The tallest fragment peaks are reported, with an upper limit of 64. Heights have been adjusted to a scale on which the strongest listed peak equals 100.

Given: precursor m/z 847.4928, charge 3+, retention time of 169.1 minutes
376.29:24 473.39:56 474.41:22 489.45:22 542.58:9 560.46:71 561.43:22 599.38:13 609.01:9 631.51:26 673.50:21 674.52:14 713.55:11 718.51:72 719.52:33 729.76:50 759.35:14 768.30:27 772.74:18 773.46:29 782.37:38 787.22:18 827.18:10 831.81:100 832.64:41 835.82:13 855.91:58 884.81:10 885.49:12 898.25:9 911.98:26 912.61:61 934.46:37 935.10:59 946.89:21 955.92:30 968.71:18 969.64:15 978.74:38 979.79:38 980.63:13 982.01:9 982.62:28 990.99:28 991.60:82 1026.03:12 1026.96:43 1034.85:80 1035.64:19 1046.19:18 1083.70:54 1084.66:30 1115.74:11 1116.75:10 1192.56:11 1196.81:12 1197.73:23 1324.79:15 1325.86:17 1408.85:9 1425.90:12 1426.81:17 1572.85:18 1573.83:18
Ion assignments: {"376.29": "y(1)", "489.45": "y(2)", "560.46": "y(3)", "631.51": "y(4)", "718.51": "y(5)", "831.81": "y(6)", "978.74": "y(7)", "1115.74": "y(8)", "609.01": "y(9)++", "729.76": "y(11)++", "1572.85": "y(12)", "787.22": "y(12)++", "599.38": "b(3)", "968.71": "b(6)", "1083.70": "b(7)", "1196.81": "b(8)", "1324.79": "b(9)", "1425.90": "b(10)", "713.55": "b(10)++", "782.37": "b(11)++", "855.91": "b(12)++", "911.98": "b(13)++", "955.92": "b(14)++", "990.99": "b(15)++", "1026.96": "b(16)++", "1408.85": "b(10)-NH3", "542.58": "b(7)++ or y(3)-H2O", "561.43": "y(3) isotope", "719.52": "y(5) isotope", "832.64": "y(6) isotope", "1084.66": "b(7) isotope", "1116.75": "y(8) isotope", "1573.83": "y(12) isotope"}
Potential peptides:
1) [TMT6plex]-LQQQQIDIQTHFISAALK[TMT6plex] (99%)
Elemental formula: C109[13C]8H192N28[15N]2O32 | Calculated monoisotopic mass: 2539.4528 Da | Error: +1.5 ppm | Explained intensity: 55% | Bonds covered: 13 of 17 | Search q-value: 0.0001 | Source protein: Protein TALPID3 (KIAA0586, Q9BVV6) | Protein's organism: Homo sapiens

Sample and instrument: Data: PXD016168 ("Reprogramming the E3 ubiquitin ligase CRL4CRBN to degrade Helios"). Organism(s): Homo sapiens. The sample: run type: fraction series; strain: Jurkat; material: cells; health: T-cell acute lymphoblastic leukemia cell line; time: 4 hours; tmt channels: vehicle (DMSO) x3, ALV1 1 µM, ALV2 1 µM; fraction: 12. Proteins were cut into peptides with trypsin. The instrument was Orbitrap Fusion Lumos, and the fragmentation method was CID. Expect fragment mass errors of up to 0.5 m/z.